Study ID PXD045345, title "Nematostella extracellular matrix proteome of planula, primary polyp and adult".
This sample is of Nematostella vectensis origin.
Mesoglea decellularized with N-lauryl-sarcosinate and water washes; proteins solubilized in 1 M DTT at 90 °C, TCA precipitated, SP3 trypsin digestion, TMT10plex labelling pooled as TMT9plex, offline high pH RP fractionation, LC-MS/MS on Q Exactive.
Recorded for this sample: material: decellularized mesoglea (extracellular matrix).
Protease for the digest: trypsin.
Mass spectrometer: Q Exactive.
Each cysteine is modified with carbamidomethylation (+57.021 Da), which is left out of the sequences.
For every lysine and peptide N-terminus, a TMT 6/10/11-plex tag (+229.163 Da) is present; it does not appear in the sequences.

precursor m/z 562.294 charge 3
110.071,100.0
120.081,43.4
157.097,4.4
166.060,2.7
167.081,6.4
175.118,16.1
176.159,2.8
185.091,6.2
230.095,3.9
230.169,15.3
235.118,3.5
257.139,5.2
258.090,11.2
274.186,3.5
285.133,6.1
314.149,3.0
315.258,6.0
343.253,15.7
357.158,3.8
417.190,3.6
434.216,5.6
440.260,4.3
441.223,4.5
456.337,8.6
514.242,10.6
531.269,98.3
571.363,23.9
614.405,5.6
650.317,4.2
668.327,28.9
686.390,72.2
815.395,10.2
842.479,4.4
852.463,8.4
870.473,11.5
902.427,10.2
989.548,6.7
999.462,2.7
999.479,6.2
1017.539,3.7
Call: LLDDPSFHPCVR 99%
Formula: C72[13C]4H118N19[15N]O21S
Monoisotopic mass: 1683.8606 Da
Explained intensity: 95%
Backbone bonds with an ion: 11 of 11
Source protein: MHD domain-containing protein (NEMVEDRAFT_v1g190793, A7SKH6)
Location: 227-238
Species: Nematostella vectensis
Order taken from the database: none
Assigned peaks:
110.071,100.0 [imm H]
120.081,43.4 [imm F]
157.097,4.4 [int(PS-CO)]
166.060,2.7 [?]
167.081,6.4 [int(PS-H2O)]
175.118,16.1 [y1]
176.159,2.8 [?]
185.091,6.2 [int(PS)]
230.095,3.9 [int(PC-CO)]
230.169,15.3 [whole tag]
235.118,3.5 [int(HP)]
257.139,5.2 [int(FH-CO)]
258.090,11.2 [int(PC)]
274.186,3.5 [y2]
285.133,6.1 [int(FH)]
314.149,3.0 [?]
315.258,6.0 [a1]
343.253,15.7 [b1]
357.158,3.8 [int(PCV)]
417.190,3.6 [y3-NH3]
434.216,5.6 [y3]
440.260,4.3 [?]
441.223,4.5 [?]
456.337,8.6 [b2]
514.242,10.6 [y4-NH3]
531.269,98.3 [y4]
571.363,23.9 [b3]
614.405,5.6 [?]
650.317,4.2 [?]
668.327,28.9 [y5]
686.390,72.2 [b4]
815.395,10.2 [y6]
842.479,4.4 [a6]
852.463,8.4 [b6-H2O]
870.473,11.5 [b6]
902.427,10.2 [y7]
989.548,6.7 [a7]
999.462,2.7 [?]
999.479,6.2 [y8]
1017.539,3.7 [b7]